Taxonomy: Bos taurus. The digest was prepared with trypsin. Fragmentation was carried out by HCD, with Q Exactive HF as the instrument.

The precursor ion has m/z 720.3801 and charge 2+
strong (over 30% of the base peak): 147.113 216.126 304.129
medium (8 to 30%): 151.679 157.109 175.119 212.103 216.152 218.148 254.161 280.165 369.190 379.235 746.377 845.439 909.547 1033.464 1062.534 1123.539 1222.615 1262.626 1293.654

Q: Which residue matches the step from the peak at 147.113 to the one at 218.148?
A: Measured gap 71.035 versus residue mass 71.037: a match to alanine (A).

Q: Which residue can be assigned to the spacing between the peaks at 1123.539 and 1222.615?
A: The interval measures 99.076 and matches valine (V), residue mass 99.068.

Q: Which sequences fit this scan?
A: RPDITYVYDVAK
Confidence in the match: 99%
Next best: nothing close

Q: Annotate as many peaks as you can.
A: {"147.113": "y1", "218.148": "y2", "254.161": "b2", "369.190": "b3", "746.377": "b6", "845.439": "b7", "1123.539": "b9", "1222.615": "b10", "1293.654": "b11"}

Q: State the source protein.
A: NEK6-subfamily protein kinase (NEK7, A0AAA9TMM9), residues 296 to 307.

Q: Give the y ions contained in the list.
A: y1 and y2.

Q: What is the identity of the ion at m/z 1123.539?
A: m/z 1123.539 = b9; the first 9 residues (RPDITYVYD), charge 1+.